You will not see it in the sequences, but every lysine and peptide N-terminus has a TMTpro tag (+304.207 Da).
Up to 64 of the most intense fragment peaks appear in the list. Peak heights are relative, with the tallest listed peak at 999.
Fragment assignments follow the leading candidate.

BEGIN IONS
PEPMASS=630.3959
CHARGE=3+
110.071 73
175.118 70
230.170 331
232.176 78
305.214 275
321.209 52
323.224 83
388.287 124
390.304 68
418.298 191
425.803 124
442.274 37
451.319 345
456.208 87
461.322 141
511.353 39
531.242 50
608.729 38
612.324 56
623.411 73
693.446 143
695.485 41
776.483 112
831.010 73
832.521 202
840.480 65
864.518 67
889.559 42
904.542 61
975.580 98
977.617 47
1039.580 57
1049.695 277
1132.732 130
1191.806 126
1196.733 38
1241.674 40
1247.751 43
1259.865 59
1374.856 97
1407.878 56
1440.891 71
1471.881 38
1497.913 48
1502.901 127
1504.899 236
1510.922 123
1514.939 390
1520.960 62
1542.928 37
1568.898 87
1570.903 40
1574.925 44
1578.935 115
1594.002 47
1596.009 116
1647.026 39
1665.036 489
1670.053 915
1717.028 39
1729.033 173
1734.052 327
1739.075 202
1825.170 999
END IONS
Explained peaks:
y1 +K 451.32
y3 +IE 693.45
y4 +M[+15.9949] 840.48
y6 +AQ 1039.58
y7 +K 1471.88
b1 +L 418.30
b2^2 +K 425.80
b3^2 +A 461.32
b4 +Q 1049.70
b5 +M[+15.9949] 1196.73
y4-CH4SO 776.48
y5-CH4SO 904.54
y6-CH4SO 975.58
y7-CH4SO 1407.88
b5-CH4SO 1132.73
b7-CH4SO 1374.86
a1 390.30
tag ion 305.21
Candidate sequences:
  LKAQM[+15.9949]IEK - 99%
Mods: oxidation on M5; Calculated mass: 1888.1637 Da; Error: +1.1 ppm; Intensity explained: 26%; Bond coverage: 6 of 7; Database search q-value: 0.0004; Source protein: Spectrin alpha chain, non-erythrocytic 1 (Sptan1, P16546); Location: 1536-1543; Species: Mus musculus; Precursor neutral mass: 1888.166 Da

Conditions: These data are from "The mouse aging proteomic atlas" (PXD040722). Taxon: Mus musculus. The peptides come from proteins digested with trypsin. Run on Orbitrap Fusion Lumos.